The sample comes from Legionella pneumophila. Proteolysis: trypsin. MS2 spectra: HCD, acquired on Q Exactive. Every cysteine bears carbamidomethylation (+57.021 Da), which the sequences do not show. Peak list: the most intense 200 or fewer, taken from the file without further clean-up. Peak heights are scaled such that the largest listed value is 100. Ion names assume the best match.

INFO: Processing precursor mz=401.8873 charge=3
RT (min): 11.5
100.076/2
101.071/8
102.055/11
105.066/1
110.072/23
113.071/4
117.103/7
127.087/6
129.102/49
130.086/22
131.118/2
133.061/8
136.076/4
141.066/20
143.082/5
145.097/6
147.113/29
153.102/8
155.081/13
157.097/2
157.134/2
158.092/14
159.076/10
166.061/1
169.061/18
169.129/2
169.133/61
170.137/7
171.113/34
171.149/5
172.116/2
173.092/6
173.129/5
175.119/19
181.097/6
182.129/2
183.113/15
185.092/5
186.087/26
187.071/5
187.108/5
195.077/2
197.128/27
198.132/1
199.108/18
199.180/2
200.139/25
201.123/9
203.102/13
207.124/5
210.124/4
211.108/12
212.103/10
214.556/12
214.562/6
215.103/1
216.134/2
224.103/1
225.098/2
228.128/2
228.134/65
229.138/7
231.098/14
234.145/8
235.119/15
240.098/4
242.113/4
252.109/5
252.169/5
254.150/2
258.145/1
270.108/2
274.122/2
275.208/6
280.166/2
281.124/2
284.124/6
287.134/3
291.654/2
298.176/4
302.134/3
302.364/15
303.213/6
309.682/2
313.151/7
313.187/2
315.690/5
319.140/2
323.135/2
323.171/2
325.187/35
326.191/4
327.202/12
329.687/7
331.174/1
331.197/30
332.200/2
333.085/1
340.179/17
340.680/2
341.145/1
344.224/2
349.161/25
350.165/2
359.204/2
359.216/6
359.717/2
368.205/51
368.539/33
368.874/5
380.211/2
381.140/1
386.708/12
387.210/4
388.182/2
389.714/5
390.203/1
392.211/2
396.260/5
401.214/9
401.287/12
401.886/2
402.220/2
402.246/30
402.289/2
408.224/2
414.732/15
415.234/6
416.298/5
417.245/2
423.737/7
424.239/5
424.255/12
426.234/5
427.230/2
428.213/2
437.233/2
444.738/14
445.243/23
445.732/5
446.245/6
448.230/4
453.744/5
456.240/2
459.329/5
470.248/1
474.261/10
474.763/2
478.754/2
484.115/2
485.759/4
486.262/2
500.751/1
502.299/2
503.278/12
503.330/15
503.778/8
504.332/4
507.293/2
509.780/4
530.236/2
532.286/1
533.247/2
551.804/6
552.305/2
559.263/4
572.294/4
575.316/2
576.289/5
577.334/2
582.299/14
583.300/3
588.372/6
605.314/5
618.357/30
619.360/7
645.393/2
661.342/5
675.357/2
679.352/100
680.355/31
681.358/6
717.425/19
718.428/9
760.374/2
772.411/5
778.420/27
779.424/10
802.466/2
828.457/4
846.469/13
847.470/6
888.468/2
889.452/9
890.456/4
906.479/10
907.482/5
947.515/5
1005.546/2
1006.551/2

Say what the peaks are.
147.113: y1 +K | 234.145: y2 +S | 331.197: y3 +P | 445.243: y4 +N | 582.299: y5 +H | 291.654: y5 2+ | 679.352: y6 +P | 340.179: y6 2+ | 778.420: y7 +V | 389.714: y7 2+ | 906.479: y8 +Q | 453.744: y8 2+ | 1005.546: y9 +V | 503.278: y9 2+ | 551.804: y10 2+ +P | 368.205: y10 3+ | 199.108: b2 +TP | 298.176: b3 +V | 426.234: b4 +Q | 380.211: b7 2+ +VPH | 437.233: b8 2+ +N | 485.759: b9 2+ +P | 129.102: y1-H2O | 130.086: y1-NH3 | 216.134: y2-H2O | 313.187: y3-H2O | 157.097: y3-H2O 2+ | 427.230: y4-H2O | 428.213: y4-NH3 | 661.342: y6-H2O | 331.174: y6-H2O 2+ | 888.468: y8-H2O | 889.452: y8-NH3 | 444.738: y8-H2O 2+ | 181.097: b2-H2O | 280.166: b3-H2O | 408.224: b4-H2O | 507.293: b5-H2O | 171.113: a2 | 401.886: p 3+ | 325.187: internal-PVQ | 327.202: internal-VQV | 349.161: internal-PHN | 424.255: internal-PVQV | 448.230: internal-VPHN | 533.247: internal-PHNPS | 101.071: imm(Q) | 110.072: imm(H) | 172.116: a2 iso1 | 326.191: internal-PVQ iso1 | 332.200: y3 iso1 | 340.680: y6 2+ iso1 | 350.165: internal-PHN iso1 | 368.539: y10 3+ iso1 | 368.874: y10 3+ iso2 | 402.220: p 3+ iso1 | 446.245: y4 iso1 | 486.262: b9 2+ iso1 | 503.778: y9 2+ iso1 | 552.305: y10 2+ iso1 | 583.300: y5 iso1 | 680.355: y6 iso1 | 681.358: y6 iso2 | 779.424: y7 iso1 | 890.456: y8-NH3 iso1 | 907.482: y8 iso1 | 1006.551: y9 iso1

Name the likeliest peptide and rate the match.
TPVQVPHNPSK, firm, 99%